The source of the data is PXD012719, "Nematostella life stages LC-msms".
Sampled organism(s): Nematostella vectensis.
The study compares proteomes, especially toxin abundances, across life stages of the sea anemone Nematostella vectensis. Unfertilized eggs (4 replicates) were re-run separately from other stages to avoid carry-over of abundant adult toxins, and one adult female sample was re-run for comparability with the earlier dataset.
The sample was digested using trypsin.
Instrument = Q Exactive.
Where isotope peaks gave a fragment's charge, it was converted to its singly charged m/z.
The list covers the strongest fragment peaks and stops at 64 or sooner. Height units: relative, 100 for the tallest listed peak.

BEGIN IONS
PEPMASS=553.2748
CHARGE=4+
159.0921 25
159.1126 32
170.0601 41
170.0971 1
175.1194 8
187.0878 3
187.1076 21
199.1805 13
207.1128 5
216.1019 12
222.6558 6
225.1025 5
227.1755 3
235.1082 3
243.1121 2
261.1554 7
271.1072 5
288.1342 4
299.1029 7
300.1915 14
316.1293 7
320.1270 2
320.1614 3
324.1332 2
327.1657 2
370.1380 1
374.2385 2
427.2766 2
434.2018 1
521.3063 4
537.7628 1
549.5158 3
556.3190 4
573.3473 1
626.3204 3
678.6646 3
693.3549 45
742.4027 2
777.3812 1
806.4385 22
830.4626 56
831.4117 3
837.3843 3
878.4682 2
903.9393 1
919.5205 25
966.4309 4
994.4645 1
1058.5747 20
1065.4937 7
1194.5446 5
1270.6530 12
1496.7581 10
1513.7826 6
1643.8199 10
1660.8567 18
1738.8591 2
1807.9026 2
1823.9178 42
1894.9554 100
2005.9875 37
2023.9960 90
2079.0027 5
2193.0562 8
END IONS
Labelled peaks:
mz,ion
175.1194,y1
222.6558,y3 2+
573.3473,y4
830.4626,y6
1058.5747,y8
1270.6530,y10
1513.7826,y12
1660.8567,y13
1823.9178,y14
1894.9554,y15
2023.9960,y16
316.1293,b2
427.2766,y3-NH3
556.3190,y4-NH3
742.4027,y5-NH3
1496.7581,y12-NH3
1643.8199,y13-NH3
2005.9875,y16-H2O
288.1342,a2
207.1128,internal AY-CO
235.1082,internal AY
159.0921,imm W
Rank 1: WEAYFSRPDIDAWELRR (confident, 99%)
Chemical formula: C102H144N28O28
Mass error: -0.2 ppm
Bonds covered: 11 of 16
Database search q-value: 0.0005
Protein: Cytochrome c oxidase subunit 5A, mitochondrial (NEMVEDRAFT_v1g175253, A7SX99)
Precursor neutral mass: 2209.070 Da